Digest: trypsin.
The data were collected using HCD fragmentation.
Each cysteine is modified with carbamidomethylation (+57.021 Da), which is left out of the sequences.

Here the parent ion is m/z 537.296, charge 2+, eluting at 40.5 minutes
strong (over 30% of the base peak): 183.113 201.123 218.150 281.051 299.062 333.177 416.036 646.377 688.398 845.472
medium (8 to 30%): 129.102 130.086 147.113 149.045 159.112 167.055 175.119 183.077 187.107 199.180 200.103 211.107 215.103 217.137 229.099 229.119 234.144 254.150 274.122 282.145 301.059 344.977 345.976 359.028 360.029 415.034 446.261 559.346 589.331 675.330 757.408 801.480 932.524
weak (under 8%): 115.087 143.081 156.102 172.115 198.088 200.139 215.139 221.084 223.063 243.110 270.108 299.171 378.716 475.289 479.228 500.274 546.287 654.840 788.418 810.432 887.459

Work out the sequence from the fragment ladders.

The precursor m/z of 537.296 at charge 2+ translates to a neutral mass of 1072.577 Da.

y series, reading in from the C-terminus, initial value water plus a proton (19.018):
y1 147.113: +128.095 = K
y2 218.150: +71.037 = A
y3 333.177: +115.027 = possibly D
y4 446.261: +113.084 = L/I
y5 559.346: +113.085 = L/I
y6 646.377: +87.031 = S
y8 845.472: +199.095 = maybe A + Q; order not shown
What is left from the last y ion to MH+: 228.11 = maybe D + L/I, or E + V, or M + P; order not shown

These singly charged ions give only part of the sequence: [228.11 Da][199.095 Da]SLL[115.027 Da]AK. Mass does not tell L from I, so L stands for either.

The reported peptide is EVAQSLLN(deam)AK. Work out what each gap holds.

EV accounts for the 228.11 gap (calc. 228.111).
AQ accounts for the 199.095 gap (calc. 199.096).
N(deam) accounts for the 115.027 gap (calc. 115.027).
Peptide mass: 1072.576 Da (calculated).

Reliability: high, 99%
Assignments: 201.123 a2; 646.377 y6; 218.150 y2; 845.472 y8; 333.177 y3; 129.102 y1-H2O; 446.261 y4; 757.408 y7-NH3; 282.145 b3-H2O; 559.346 y5; 130.086 y1-NH3; 147.113 y1; 229.119 b2; 211.107 b2-H2O; 378.716 y7-H2O^2; 299.171 int. VAQ; 200.139 y2-H2O